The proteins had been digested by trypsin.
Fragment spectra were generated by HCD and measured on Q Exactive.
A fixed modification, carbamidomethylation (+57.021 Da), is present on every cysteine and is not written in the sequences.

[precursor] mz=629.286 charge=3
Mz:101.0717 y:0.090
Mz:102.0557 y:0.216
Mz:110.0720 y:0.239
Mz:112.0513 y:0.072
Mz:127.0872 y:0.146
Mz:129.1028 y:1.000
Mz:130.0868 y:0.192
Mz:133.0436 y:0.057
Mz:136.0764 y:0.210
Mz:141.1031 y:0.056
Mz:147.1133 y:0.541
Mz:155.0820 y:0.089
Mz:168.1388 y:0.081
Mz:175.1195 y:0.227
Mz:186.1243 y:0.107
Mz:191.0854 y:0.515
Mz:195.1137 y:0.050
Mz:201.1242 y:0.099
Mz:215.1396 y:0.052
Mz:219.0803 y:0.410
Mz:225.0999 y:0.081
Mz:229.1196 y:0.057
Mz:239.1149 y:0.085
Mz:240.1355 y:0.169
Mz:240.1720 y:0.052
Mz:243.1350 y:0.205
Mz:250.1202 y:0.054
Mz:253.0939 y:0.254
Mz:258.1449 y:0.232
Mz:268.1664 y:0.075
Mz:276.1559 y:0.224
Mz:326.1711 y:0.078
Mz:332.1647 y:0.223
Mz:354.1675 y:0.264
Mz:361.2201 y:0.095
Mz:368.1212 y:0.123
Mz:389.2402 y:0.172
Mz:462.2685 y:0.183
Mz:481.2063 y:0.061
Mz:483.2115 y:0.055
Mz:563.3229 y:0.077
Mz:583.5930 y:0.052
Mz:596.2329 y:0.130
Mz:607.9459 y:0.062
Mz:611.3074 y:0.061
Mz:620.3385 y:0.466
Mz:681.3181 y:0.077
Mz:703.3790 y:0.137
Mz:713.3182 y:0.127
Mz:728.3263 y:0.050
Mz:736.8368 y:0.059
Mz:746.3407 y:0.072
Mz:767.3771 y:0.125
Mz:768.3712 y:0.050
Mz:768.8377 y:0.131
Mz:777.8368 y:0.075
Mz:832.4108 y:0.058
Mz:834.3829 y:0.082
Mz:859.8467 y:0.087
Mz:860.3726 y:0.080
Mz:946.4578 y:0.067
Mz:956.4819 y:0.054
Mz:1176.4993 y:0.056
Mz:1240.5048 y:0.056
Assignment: M(+15.99)ALEGKDDNEM(+15.99)GTTSVR
Estimated confidence: 99%
Modifications: oxidation on M1 and oxidation on M11
Theoretical neutral mass: 1884.8193 Da
Intensity explained: 36%
Bond coverage: 9 of 16
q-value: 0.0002
Neutral mass: 1884.836 Da
Labelled peaks: immonium E = 102.06 | b2-CH4SO = 155.08 | y1 = 175.12 | a2 = 191.09 | b2 = 219.08 | b3-CH4SO = 268.17 | b3 = 332.16 | y3 = 361.22 | y4 = 462.27 | precursor-CH4SO^3 = 607.95 | y6 = 620.34 | y13-CH4SO^2 = 681.32 | y7-CH4SO = 703.38 | y13^2 = 713.32 | y7 = 767.38 | y14-H2O^2 = 768.84 | y14^2 = 777.84 | y15^2 = 834.38 | y9-CH4SO = 946.46 | y11 = 1240.50